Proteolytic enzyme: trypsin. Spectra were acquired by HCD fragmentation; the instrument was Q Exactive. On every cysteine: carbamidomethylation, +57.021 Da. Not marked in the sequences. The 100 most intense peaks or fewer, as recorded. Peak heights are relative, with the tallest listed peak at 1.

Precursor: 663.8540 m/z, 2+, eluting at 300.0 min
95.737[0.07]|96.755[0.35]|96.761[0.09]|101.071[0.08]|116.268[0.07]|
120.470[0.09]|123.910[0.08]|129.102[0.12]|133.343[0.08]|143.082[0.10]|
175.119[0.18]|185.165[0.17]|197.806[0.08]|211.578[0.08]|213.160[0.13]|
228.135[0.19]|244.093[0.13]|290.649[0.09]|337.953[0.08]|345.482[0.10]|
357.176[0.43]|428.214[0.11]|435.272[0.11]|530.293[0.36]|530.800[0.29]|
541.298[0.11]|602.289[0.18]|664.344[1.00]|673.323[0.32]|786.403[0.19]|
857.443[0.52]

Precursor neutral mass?
In daltons, 1325.693, from (m/z − 1.00728) × 2.

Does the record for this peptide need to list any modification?
None to report.

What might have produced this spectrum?
INELAIAPDSQR
Assignment confidence: 0.99
Other contenders: none found

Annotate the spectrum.
175.119 y1 +R, 602.289 y5, 673.323 y6 +A, 786.403 y7 +I, 857.443 y8 +A, 228.135 b2 +IN, 357.176 b3 +E, 541.298 b5 +LA, 244.093 int NE, 428.214 int NELA, 101.071 immonium Q

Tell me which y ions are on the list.
y1, y5, y6, y7 and y8.

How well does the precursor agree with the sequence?
Taking 663.8542 as the calculated m/z, the error equals -0.4 ppm.